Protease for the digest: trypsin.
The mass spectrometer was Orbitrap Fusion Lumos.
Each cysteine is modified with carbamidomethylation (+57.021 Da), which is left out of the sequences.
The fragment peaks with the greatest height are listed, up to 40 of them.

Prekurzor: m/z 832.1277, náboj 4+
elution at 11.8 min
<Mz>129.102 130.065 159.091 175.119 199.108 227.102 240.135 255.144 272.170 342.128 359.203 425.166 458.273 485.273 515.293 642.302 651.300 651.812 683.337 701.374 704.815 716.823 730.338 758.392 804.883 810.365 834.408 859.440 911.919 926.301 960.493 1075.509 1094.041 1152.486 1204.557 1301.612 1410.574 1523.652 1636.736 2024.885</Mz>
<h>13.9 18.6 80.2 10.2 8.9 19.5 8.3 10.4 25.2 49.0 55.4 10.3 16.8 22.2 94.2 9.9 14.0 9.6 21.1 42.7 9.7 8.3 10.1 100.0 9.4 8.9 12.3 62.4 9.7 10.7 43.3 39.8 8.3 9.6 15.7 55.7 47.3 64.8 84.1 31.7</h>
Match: KQEVPHDGPM[Oxidation]CDLLWSDPEDTTGWGVSPR
Reliability: confident
Modifications: oxidation on M10
Bond coverage: 18 of 28
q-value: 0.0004
Explained peaks: 175.12 (y1 +R), 272.17 (y2 +P), 359.20 (y3 +S), 458.27 (y4 +V), 515.29 (y5 +G), 701.37 (y6 +W), 758.39 (y7 +G), 859.44 (y8 +T), 960.49 (y9 +T), 1075.51 (y10 +D), 1204.56 (y11 +E), 1301.61 (y12 +P), 651.30 (y12(2+)), 485.27 (b4), 834.41 (b7 +PHD), 1410.57 (b12), 1523.65 (b13 +L), 1636.74 (b14 +L), 911.92 (b15(2+) +W), 2024.89 (b17 +SD), 255.14 (y2-NH3), 642.30 (y12-H2O(2+)), 240.14 (b2-NH3), 810.37 (b14-NH3(2+)), 199.11 (int PE-CO), 227.10 (int PE), 342.13 (int DPE), 159.09 (imm W)